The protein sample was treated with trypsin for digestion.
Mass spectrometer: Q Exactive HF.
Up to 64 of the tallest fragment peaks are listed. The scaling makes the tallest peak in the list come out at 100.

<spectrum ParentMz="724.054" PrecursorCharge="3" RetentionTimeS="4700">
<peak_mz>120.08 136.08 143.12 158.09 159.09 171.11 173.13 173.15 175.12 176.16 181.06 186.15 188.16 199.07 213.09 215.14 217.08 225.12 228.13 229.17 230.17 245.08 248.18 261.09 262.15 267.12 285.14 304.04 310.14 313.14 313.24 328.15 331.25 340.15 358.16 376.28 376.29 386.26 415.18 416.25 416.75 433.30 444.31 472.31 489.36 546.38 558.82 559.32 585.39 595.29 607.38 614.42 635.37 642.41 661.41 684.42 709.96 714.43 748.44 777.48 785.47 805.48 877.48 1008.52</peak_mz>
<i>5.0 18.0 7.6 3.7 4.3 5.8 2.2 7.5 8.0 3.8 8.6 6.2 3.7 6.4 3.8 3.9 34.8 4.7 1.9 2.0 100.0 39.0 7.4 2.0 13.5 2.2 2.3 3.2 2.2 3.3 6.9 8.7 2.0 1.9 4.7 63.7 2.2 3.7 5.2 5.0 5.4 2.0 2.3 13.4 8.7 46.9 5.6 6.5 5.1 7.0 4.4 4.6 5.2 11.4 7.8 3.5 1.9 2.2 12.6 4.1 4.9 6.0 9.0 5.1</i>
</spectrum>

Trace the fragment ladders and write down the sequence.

The precursor at m/z 724.054 with charge 3+ has a neutral mass of 2169.140 Da.

y series | from C-terminus | start H2O + H+ (19.018):
y1 376.28: +357.26 = K(+229.16)
y2 489.36: +113.08 = L/I
y3 546.38: +57.02 = G
y4 661.41: +115.03 = D
y5 748.44: +87.03 = S
y6 877.48: +129.04 = E
y7 1008.52: +131.04 = M
MH+ - last y ion: 1161.63 = residues left unassigned

The b ladder begins at 1.007 (a proton) and is read from the N-terminus:
b2 245.08: +244.07 = a gap consistent with D + E, or M(+15.99) + P
b3 358.16: +113.08 = L/I
b4 415.18: +57.02 = G

Given the precursor mass, the b ion at 415.18 and the y ion at 1008.52 break bonds that are 747.45 apart: residues left unassigned

That gives (244.07 Da)LG(747.45 Da)MESDGLK[TMT6plex]; these steps do not settle the rest. Any L could be I.

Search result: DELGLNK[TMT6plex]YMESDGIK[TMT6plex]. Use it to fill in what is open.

Gap 244.07 -> DE (244.070)
Gap 747.45 -> LNK[TMT6plex]Y (747.448)
Calculated mass 2169.139 Da; observed 2169.140 Da.

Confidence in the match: 0.99
Peak identities:
m/z 230.17: tag ion
m/z 376.28: y1
m/z 546.38: y3
m/z 245.08: b2
m/z 217.08: a2
m/z 136.08: Y immonium
m/z 472.31: int. NK[TMT6plex]
m/z 748.44: y5
m/z 642.41: int. GLNK[TMT6plex]
m/z 877.48: y6
m/z 489.36: y2
m/z 661.41: y4
m/z 143.12: int. LG-CO
m/z 171.11: int. LG
m/z 415.18: b4
m/z 635.37: int. NK[TMT6plex]Y
m/z 1008.52: y7
m/z 585.39: int. LNK[TMT6plex]
m/z 358.16: b3
m/z 444.31: int. NK[TMT6plex]-CO
m/z 261.09: int. ME
m/z 340.15: b3-H2O
m/z 228.13: int. LN